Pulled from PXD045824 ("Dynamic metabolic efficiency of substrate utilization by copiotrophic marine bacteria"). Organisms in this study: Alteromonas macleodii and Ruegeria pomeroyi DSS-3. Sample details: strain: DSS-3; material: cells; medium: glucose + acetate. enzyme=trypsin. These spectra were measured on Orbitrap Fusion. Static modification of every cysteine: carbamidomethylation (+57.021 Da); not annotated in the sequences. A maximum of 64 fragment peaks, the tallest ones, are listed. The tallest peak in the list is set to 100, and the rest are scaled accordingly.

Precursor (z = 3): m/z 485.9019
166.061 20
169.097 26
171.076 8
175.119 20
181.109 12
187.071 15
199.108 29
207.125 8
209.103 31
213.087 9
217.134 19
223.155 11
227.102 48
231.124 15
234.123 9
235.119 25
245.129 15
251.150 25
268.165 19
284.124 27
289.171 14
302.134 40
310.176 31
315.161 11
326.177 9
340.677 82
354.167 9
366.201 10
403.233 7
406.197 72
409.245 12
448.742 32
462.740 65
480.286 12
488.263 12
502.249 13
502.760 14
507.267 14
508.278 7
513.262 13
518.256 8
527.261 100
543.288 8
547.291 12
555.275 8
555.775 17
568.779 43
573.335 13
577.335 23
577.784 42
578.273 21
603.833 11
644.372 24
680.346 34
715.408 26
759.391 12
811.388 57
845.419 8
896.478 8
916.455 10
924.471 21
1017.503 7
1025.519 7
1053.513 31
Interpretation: HATRVDMIETPEG, probability 0.99
Modifications: none; Calculated mass: 1454.6824 Da; Precursor mass error: +1.0 ppm; Explained intensity: 56%; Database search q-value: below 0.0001; Protein's organism: Ruegeria pomeroyi; Neutral mass: 1454.684 Da; Order not fixed by the main ion series: H1-A2, T3-D6, P11-G13
Ion assignments: 181.109 [a2] | 187.071 [y2-H2O] | 199.108 [int TP] | 209.103 [b2] | 227.102 [int PE] | 245.129 [int MI] | 284.124 [y3-H2O] | 302.134 [y3] | 340.677 [b6 2+] | 406.197 [b7 2+] | 462.740 [b8 2+] | 518.256 [b9-H2O 2+] | 527.261 [b9 2+] | 568.779 [b10-H2O 2+] | 577.784 [b10 2+] | 680.346 [b6] | 811.388 [b7] | 896.478 [a8] | 924.471 [b8] | 1025.519 [a9] | 1053.513 [b9]